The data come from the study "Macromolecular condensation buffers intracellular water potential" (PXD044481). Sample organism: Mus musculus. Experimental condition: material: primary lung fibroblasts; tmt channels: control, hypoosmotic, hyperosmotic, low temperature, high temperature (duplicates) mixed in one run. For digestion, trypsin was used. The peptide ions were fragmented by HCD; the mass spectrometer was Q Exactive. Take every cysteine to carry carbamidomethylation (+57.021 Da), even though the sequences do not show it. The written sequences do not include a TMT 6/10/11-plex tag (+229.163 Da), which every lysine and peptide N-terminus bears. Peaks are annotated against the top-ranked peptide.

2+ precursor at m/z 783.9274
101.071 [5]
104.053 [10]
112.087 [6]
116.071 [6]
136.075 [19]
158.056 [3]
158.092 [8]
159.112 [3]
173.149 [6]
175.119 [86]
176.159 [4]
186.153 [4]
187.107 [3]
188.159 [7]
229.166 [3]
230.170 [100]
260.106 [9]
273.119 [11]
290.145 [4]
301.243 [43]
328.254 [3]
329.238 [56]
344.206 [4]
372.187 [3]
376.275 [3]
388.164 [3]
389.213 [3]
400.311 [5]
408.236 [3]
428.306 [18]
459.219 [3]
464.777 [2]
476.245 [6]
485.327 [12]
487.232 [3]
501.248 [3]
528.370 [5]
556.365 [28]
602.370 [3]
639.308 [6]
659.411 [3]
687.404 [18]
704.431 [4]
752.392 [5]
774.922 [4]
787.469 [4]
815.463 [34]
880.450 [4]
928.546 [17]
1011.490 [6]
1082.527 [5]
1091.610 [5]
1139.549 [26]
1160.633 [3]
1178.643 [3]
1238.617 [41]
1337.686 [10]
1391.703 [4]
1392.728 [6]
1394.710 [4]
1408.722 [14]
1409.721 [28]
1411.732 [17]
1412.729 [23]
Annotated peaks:
mz,ion
175.119,y1 +R
290.145,y2 +D
389.213,y3 +V
476.245,y4 +S
639.308,y5 +Y
752.392,y6 +L
880.450,y7 +Q
1011.490,y8 +M
1082.527,y9 +A
1139.549,y10 +G
1238.617,y11 +V
329.238,b1 +V
428.306,b2 +V
485.327,b3 +G
556.365,b4 +A
687.404,b5 +M
815.463,b6 +Q
928.546,b7 +L
1091.610,b8 +Y
1178.643,b9 +S
1392.728,b11 +VD
158.092,y1-NH3
273.119,y2-NH3
372.187,y3-NH3
459.219,y4-NH3
1160.633,b9-H2O
301.243,a1
400.311,a2
528.370,a4
659.411,a5
787.469,a6
774.922,precursor-H2O^2
159.112,int. SV-CO
187.107,int. SV
260.106,int. MQ
388.164,int. GAMQ
101.071,immonium Q
104.053,immonium M
112.087,immonium R-NH3
136.075,immonium Y
230.170,intact tag
Hits: {"VVGAMQLYSVDR": "99%"}
Modified residues: only the fixed ones; Formula: C66[13C]4H116N17[15N]O20S; Calculated monoisotopic mass: 1565.8439 Da; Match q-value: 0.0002; Measured neutral mass: 1565.840 Da; Order taken from the database: none